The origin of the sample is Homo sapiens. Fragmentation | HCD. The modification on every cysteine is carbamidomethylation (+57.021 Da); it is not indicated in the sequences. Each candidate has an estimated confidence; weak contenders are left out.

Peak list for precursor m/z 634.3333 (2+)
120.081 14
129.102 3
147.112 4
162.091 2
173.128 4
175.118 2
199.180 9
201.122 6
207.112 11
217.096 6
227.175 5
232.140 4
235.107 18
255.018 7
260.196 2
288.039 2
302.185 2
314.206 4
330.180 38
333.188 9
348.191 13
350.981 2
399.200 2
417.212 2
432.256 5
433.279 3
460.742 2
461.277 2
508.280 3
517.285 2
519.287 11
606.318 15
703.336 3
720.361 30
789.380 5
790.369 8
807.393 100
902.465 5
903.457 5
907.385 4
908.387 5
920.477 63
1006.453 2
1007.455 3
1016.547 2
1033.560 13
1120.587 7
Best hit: FSILSNSSVTGR
Estimated probability: 99%
Alternatives: none close
Mods: none | Elemental formula: C54H90N16O19 | Calculated mass: 1266.6568 Da | Error: -3.8 ppm | Explained intensity: 91% | Source protein: Protein cramped-like (CRAMP1, Q96RY5) | Measured neutral mass: 1266.652 Da | Order not shown by the fragments: none
Peak assignments: F immonium at 120.08 | internal-SI-CO at 173.13 | y1+ at 175.12 | internal-IL-CO at 199.18 | internal-SI at 201.12 | a2+ at 207.11 | b2-H2O+ at 217.10 | internal-IL at 227.18 | y2+ at 232.14 | b2+ at 235.11 | internal-SIL at 314.21 | b3-H2O+ at 330.18 | y3+ at 333.19 | b3+ at 348.19 | y4+ at 432.26 | a4+ at 433.28 | y9++ at 460.74 | b4+ at 461.28 | y10-H2O++ at 508.28 | y10++ at 517.29 | y5+ at 519.29 | y6+ at 606.32 | y7-NH3+ at 703.34 | y7+ at 720.36 | y8-H2O+ at 789.38 | y8-NH3+ at 790.37 | y8+ at 807.39 | y9-H2O+ at 902.47 | y9-NH3+ at 903.46 | y9+ at 920.48 | y10+ at 1033.56 | y11+ at 1120.59